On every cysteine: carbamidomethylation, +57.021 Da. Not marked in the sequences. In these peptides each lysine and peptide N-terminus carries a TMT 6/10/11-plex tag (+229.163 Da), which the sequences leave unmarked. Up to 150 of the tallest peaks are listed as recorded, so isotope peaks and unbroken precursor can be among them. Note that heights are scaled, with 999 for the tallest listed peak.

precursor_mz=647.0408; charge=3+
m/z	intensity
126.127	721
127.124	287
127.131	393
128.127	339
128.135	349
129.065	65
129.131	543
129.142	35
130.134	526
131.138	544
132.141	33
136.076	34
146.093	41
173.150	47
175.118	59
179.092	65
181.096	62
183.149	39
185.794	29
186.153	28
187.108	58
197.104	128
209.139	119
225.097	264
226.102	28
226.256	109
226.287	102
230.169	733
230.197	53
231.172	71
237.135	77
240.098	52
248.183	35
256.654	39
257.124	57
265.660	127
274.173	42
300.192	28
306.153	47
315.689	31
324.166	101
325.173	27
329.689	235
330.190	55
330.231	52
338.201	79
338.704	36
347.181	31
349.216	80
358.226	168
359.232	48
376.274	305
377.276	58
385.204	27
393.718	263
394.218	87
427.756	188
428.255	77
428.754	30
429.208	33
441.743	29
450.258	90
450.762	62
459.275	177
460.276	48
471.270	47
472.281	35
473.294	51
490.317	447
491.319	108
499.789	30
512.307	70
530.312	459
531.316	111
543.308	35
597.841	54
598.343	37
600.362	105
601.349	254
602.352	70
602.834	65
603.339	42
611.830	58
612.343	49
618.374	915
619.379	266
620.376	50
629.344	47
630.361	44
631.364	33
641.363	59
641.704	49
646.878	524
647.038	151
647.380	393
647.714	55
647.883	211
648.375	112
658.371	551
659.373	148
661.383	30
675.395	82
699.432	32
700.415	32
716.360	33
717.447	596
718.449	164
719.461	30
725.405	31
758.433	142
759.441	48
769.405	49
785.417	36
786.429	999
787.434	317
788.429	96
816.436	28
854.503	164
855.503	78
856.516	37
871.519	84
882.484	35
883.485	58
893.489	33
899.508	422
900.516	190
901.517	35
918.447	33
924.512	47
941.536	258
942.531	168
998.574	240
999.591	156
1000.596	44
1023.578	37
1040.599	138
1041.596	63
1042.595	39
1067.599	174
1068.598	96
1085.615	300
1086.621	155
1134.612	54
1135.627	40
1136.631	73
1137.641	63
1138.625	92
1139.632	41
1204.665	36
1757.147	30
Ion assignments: 126.13 [reporter ion]; 127.12 [reporter ion]; 127.13 [reporter ion]; 128.13 [reporter ion]; 128.14 [reporter ion]; 129.13 [reporter ion]; 129.14 [reporter ion]; 130.13 [reporter ion]; 131.14 [reporter ion]; 132.14 [reporter ion M+1]; 187.11 [internal VS]; 197.10 [internal SH-28]; 209.14 [internal HV-28]; 225.10 [internal SH]; 226.10 [internal SH M+1]; 230.17 [intact tag]; 231.17 [intact tag M+1]; 237.14 [internal HV]; 257.12 [internal QQ]; 300.19 [internal IVS]; 306.15 [internal VSH-18]; 324.17 [internal VSH]; 330.23 [a1]; 358.23 [b1]; 359.23 [b1 M+1]; 376.27 [y1]; 377.28 [y1 M+1]; 427.76 [y5^2]; 428.26 [y5^2 M+1]; 428.75 [y5^2 M+2]; 429.21 [internal TAQQ]; 459.28 [b2]; 460.28 [b2 M+1]; 471.27 [y6^2]; 473.29 [y2-17]; 490.32 [y2]; 491.32 [y2 M+1]; 512.31 [b3-18]; 530.31 [b3]; 531.32 [b3 M+1]; 600.36 [y3-18]; 601.35 [y3-17]; 602.35 [y3-17 M+1]; 602.83 [b9-18^2]; 603.34 [b9-18^2 M+1]; 611.83 [b9^2]; 618.37 [y3]; 619.38 [y3 M+1]; 620.38 [y3 M+2]; 641.36 [p-17^3]; 647.04 [p^3]; 658.37 [b4]; 659.37 [b4 M+1]; 661.38 [b10^2]; 699.43 [y4-18]; 700.42 [y4-17]; 717.45 [y4]; 718.45 [y4 M+1]; 725.41 [b11^2]; 758.43 [a5]; 759.44 [a5 M+1]; 769.41 [b5-17]; 786.43 [b5]; 787.43 [b5 M+1]; 854.50 [y5]; 855.50 [y5 M+1]; 871.52 [a6]; 882.48 [b6-17]; 899.51 [b6]; 900.52 [b6 M+1]; 901.52 [b6 M+2]; 924.51 [y6-17]; 941.54 [y6]; 942.53 [y6 M+1]; 998.57 [b7]; 1023.58 [y7-17]; 1040.60 [y7]; 1041.60 [y7 M+1]; 1042.60 [y7 M+2]; 1067.60 [b8-18]; 1068.60 [b8-18 M+1]; 1085.62 [b8]; 1086.62 [b8 M+1]; 1204.67 [b9-18]
Peptide call: QTAQQIVSHVQNK 0.99
Modifications: only the fixed ones | Error: -2.4 ppm | Matched intensity: 76% | Cleavages seen: 12 of 12 | Protein: Constitutive coactivator of PPAR-gamma-like protein 1 (FAM120A, Q9NZB2) | Residues: 117-129 | Stretches of unproven order: none

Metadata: Sample from Homo sapiens. Conditions of this sample: strain: SaOS-2; material: osteosarcoma cells; tmt mix: MST4 overexpression and empty vector control, three replicates each. The peptides come from proteins digested with trypsin. Acquisition details: instrument Orbitrap Fusion, fragmentation HCD.